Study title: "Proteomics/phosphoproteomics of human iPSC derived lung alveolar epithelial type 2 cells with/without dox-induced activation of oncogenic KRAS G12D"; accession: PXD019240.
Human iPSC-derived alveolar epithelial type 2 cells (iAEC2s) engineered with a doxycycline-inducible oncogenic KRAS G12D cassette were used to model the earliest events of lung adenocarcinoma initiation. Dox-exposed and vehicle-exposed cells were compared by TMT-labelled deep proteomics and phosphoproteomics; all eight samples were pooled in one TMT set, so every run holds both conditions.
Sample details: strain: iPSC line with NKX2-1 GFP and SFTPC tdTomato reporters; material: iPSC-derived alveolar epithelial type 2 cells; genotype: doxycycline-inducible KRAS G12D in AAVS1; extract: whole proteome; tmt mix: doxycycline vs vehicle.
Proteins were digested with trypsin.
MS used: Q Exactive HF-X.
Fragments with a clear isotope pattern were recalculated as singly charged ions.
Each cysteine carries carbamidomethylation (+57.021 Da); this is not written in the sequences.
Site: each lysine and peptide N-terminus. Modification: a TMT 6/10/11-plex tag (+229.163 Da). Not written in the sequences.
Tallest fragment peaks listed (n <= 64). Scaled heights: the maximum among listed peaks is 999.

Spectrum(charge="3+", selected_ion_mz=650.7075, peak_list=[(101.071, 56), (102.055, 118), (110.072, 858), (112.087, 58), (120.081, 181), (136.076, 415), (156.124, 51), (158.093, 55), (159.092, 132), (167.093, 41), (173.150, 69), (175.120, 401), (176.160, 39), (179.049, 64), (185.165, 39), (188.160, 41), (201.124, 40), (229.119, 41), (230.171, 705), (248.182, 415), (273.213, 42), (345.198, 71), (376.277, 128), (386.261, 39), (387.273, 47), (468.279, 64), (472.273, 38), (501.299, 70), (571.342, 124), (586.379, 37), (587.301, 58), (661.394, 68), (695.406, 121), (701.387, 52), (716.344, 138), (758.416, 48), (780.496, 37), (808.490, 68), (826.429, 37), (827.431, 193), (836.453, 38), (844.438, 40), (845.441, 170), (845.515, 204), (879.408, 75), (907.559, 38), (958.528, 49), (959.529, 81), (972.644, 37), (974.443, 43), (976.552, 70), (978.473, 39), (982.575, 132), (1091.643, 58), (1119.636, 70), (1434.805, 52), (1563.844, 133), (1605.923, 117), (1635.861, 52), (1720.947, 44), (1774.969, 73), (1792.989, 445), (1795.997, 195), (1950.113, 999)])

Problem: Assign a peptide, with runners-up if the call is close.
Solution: DGGQEYVVKEVLR
How sure: near certain

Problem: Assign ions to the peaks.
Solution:
- 101.071: Q immonium
- 102.055: E immonium
- 112.087: R-NH3 immonium
- 136.076: Y immonium
- 158.093: y1-NH3
- 175.120: y1
- 230.171: cleaved tag
- 345.198: b1
- 387.273: y3
- 587.301: b4
- 716.344: b5
- 879.408: b6
- 972.644: y6
- 978.473: b7
- 1434.805: b9
- 1563.844: b10
- 1605.923: y12
- 1950.113: precursor

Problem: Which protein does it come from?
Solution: Periplakin (PPL, O60437), residues 987 to 999.

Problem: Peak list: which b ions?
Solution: b1, b4, b5, b6, b7, b9 and b10.

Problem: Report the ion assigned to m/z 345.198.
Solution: The signal at m/z 345.198 is annotated b1: the first residue (D), charge 1+.

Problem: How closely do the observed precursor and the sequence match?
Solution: Error in ppm: +1.0 (calculated m/z 650.7069).